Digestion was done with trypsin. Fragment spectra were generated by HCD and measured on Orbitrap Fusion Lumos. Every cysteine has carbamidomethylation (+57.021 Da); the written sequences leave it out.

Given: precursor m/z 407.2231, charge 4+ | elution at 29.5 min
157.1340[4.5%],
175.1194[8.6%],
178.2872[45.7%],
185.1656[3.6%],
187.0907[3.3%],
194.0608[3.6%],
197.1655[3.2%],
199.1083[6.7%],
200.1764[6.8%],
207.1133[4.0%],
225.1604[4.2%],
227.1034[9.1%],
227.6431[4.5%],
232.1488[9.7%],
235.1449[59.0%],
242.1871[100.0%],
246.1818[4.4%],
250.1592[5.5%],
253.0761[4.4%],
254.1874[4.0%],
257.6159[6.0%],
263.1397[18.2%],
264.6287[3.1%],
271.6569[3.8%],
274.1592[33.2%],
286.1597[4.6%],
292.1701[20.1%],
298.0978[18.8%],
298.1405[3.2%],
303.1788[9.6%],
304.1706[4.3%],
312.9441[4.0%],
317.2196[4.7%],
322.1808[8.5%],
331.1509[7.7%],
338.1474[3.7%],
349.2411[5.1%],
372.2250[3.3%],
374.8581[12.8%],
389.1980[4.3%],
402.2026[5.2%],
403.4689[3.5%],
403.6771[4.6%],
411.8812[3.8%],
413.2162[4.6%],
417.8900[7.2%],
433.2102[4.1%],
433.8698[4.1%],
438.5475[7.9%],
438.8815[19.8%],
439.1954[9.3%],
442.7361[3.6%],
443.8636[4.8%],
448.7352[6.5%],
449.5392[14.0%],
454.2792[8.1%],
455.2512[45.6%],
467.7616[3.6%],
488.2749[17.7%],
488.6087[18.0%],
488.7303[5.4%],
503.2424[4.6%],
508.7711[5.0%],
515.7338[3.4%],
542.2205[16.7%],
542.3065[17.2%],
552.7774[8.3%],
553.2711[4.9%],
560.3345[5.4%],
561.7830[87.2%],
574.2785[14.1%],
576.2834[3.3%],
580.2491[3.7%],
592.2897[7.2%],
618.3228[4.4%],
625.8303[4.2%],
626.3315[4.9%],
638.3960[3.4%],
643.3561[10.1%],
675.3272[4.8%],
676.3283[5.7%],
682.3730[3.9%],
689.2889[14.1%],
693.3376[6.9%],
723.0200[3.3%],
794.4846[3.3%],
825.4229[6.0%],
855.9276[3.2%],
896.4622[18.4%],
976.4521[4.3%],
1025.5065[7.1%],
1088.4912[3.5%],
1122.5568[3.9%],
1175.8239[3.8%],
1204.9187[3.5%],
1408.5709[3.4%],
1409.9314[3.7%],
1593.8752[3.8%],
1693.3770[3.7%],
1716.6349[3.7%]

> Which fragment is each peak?
561.7830 y11++, 235.1449 a2, 455.2512 y13+++, 896.4622 y9, 263.1397 b2, 488.6087 y14+++ 13C, 488.2749 y14+++, 374.8581 y11+++, 552.7774 y11-H2O++, 454.2792 y4, 1025.5065 y10, 448.7352 y9++, 825.4229 y8, 553.2711 y11-NH3++, 626.3315 y12++ 13C, 317.2196 y3, 413.2162 y8++, 227.6431 y4++, 246.1818 y2, 625.8303 y12++, 682.3730 y13++, 1122.5568 y11, 338.1474 int(AEH), 298.1405 int(PEA)

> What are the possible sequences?
#1 YVLKPEAGNAEHAVK - 99%

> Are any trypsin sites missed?
No, none.

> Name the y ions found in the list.
y2, y3, y4, y8, y9, y10, y11, y12, y13 and y14.

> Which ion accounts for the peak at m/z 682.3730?
m/z 682.3730: y13++, the last 13 residues (LKPEAGNAEHAVK), charge 2+.